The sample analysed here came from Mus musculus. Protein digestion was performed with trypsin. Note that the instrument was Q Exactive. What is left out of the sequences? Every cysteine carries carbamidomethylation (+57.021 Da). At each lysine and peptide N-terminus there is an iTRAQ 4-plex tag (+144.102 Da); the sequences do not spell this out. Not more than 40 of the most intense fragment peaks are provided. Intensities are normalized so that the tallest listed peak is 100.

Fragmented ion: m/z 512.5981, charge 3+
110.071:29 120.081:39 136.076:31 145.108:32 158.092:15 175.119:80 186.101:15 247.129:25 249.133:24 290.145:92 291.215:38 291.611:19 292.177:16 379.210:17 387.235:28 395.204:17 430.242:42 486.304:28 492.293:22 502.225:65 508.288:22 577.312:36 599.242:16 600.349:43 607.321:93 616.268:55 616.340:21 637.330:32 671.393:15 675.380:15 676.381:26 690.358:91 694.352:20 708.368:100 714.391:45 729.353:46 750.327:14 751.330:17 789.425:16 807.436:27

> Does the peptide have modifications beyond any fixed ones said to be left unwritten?
No modifications to list.

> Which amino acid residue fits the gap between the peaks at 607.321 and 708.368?
Spacing 101.047 -> threonine (T), residue mass 101.048.

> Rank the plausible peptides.
FSLDTVINPDDR, probability 99%

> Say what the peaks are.
m/z 120.081: imm F
m/z 145.108: tag ion
m/z 158.092: y1-NH3
m/z 175.119: y1
m/z 290.145: y2
m/z 292.177: b1
m/z 379.210: b2
m/z 492.293: b3
m/z 502.225: y4
m/z 599.242: y5-NH3
m/z 607.321: b4
m/z 616.268: y5
m/z 690.358: b5-H2O
m/z 708.368: b5
m/z 729.353: y6
m/z 789.425: b6-H2O
m/z 807.436: b6

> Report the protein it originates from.
Iron-sulfur cluster assembly 2 homolog, mitochondrial (Isca2, Q9DCB8), residues 86 to 97.

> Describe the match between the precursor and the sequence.
The calculated value is m/z 512.5989, and the resulting error is -1.6 ppm.

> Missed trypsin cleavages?
There are none.

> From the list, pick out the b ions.
b1, b2, b3, b4, b5 and b6.